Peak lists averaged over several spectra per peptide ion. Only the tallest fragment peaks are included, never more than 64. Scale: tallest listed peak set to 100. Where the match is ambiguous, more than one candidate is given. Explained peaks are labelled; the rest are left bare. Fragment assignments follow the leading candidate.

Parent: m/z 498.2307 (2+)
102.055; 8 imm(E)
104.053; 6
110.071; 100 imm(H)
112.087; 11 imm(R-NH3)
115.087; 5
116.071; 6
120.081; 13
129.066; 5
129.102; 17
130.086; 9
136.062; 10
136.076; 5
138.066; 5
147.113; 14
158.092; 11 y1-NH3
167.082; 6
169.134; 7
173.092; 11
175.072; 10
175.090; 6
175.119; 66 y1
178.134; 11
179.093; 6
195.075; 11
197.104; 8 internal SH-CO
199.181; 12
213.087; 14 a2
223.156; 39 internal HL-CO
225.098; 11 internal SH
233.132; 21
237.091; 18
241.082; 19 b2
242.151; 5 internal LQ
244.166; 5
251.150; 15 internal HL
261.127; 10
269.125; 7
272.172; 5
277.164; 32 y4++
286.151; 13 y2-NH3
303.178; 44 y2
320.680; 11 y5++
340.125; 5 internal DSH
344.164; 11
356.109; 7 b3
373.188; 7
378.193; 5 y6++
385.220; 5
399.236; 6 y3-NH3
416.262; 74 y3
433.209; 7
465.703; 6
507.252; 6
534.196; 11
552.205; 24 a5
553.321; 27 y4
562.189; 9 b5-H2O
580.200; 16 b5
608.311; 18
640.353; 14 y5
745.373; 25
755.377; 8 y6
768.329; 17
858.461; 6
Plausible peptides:
1. Q(pyro)EDSHLQR [0.99]
Modifications: cyclisation to pyroglutamate on Q1; Bond coverage: 6 of 7; Protein match: Uncharacterized protein YdhS (ydhS, P77148); Position in protein: 76-83; Protein's organism: Escherichia coli

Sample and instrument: Organism: Escherichia coli. Fragmentation type: HCD.